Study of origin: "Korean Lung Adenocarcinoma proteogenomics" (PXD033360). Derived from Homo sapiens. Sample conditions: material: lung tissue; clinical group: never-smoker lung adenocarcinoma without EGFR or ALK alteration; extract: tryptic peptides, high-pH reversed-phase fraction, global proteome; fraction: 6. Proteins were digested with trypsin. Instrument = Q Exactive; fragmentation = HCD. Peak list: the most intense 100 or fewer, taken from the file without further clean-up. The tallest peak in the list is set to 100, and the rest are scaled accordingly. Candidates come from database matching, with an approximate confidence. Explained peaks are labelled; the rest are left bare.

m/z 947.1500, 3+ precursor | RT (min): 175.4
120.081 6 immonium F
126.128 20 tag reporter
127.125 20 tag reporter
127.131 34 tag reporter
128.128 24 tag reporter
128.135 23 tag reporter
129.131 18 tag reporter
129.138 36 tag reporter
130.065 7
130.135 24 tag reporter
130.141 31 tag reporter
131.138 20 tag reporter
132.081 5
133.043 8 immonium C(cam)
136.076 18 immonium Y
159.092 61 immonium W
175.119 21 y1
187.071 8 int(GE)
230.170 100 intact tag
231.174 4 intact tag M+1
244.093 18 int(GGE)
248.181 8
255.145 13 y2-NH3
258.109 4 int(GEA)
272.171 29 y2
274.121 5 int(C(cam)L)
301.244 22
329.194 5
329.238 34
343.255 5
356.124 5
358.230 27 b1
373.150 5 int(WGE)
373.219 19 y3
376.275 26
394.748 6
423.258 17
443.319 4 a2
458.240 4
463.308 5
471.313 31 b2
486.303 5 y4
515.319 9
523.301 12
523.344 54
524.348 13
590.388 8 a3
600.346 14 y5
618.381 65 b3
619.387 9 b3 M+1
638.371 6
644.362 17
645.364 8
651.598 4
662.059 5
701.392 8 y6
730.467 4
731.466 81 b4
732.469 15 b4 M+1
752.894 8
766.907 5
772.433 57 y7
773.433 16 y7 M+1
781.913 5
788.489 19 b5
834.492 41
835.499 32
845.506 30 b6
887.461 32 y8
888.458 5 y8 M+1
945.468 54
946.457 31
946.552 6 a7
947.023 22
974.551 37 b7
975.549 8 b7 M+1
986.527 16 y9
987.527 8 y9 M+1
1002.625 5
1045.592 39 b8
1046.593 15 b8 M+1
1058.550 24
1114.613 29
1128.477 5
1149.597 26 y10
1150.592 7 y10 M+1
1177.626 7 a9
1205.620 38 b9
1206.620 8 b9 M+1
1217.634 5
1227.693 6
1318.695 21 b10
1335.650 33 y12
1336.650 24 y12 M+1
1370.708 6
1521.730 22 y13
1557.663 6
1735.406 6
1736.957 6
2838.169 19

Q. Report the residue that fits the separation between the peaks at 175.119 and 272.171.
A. Difference 97.052, in line with proline (P) (residue mass 97.053).

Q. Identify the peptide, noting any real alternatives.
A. (tmt)-QLFIGGEAC(cam)LWGEYVDATNLTPR 0.99

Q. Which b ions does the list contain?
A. b1, b2, b3, b4, b5, b6, b7, b8, b9 and b10.

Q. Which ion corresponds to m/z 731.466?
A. The peak at m/z 731.466 is the ion b4, which here means the first 4 residues (QLFI), charge 1+.

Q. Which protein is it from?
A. Beta-hexosaminidase subunit beta (HEXB, P07686), residues 479 to 501.